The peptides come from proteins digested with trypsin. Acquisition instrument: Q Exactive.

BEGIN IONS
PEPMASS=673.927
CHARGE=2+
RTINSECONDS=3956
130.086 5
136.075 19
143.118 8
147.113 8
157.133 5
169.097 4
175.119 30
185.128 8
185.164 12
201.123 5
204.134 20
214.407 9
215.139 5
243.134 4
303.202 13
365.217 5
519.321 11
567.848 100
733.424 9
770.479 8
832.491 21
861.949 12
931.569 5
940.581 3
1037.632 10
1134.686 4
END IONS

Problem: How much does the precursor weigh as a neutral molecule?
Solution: 1345.839 Da, obtained as 2 × (m/z − 1.00728).

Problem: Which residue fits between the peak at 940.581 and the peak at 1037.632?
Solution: Gap: 97.051 | Match: proline (P) | Residue mass: 97.053

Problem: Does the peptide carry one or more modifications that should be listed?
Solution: No modification to report.

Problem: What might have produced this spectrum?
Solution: IVPPAVTGPLVVGK [firm, 99%]

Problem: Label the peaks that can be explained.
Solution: {"y1-NH3": 130.086, "y1": 147.113, "internal PA": 169.097, "a2": 185.164, "internal VT": 201.123, "y2": 204.134, "y3": 303.202, "internal VPPA": 365.217, "y11^2": 519.321, "y12^2": 567.848, "y8": 770.479, "b9": 832.491, "y10": 940.581, "y11": 1037.632, "y12": 1134.686}